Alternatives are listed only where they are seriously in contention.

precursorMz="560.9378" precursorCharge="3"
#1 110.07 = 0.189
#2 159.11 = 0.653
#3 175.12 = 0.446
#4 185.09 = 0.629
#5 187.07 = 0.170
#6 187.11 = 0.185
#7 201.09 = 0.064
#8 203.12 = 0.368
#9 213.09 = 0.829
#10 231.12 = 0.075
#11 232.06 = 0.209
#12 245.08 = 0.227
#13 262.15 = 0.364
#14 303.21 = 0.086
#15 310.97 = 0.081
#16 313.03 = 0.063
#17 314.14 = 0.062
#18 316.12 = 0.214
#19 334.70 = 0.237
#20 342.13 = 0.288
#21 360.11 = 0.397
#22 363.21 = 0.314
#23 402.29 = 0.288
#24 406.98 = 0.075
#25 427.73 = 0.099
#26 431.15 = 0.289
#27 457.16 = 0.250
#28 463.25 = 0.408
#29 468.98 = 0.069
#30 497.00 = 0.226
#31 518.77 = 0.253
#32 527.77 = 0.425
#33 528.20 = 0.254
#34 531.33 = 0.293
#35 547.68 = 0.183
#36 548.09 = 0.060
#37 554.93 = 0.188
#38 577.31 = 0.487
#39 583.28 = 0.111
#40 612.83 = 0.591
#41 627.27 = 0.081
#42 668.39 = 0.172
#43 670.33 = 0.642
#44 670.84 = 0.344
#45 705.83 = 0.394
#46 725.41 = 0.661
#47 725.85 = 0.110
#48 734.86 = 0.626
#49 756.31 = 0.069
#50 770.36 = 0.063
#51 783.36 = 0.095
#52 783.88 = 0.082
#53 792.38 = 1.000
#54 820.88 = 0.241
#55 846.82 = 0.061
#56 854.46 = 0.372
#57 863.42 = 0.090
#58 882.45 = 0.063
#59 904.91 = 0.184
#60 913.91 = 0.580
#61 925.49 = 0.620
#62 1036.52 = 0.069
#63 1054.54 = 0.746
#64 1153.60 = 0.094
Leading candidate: PDEDAVEAEGHEVKR (very high, 99%)
Modifications: none | Chemical formula: C69H109N21O28 | Monoisotopic mass: 1679.7751 Da | Explained intensity: 70% | Backbone bonds with an ion: 14 of 14 | Source protein: Serine/threonine-protein phosphatase 4 regulatory subunit 2 (PPP4R2, Q9NY27) | Taxon: Homo sapiens | Precursor neutral mass: 1679.792 Da
Identified fragments: y14^2+ at 792.38, b2 at 213.09, y9 at 1054.54, y6 at 725.41, a2 at 185.09, y13^2+ at 734.86, y8 at 925.49, y11^2+ at 612.83, y10^2+ at 577.31, y1 at 175.12, y9^2+ at 527.77, y8^2+ at 463.25, internal DED at 360.11, y7 at 854.46, y6^2+ at 363.21, y4 at 531.33, internal DEDA at 431.15, y3 at 402.29, b3 at 342.13, b5 at 528.20, y9-18^2+ at 518.77, b4 at 457.16, y5^2+ at 334.70, internal DE at 245.08, internal EDA at 316.12, Imm-H at 110.07, precursor-18^3+ at 554.93, y5 at 668.39, internal DA at 187.07, y13-18^2+ at 725.85, y7^2+ at 427.73, y14-18^2+ at 783.36, y10 at 1153.60, y2 at 303.21, b6 at 627.27, b7 at 756.31, y9-18 at 1036.52, internal EA at 201.09, a3 at 314.14

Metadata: This one is from Homo sapiens. How were the ions fragmented? By HCD.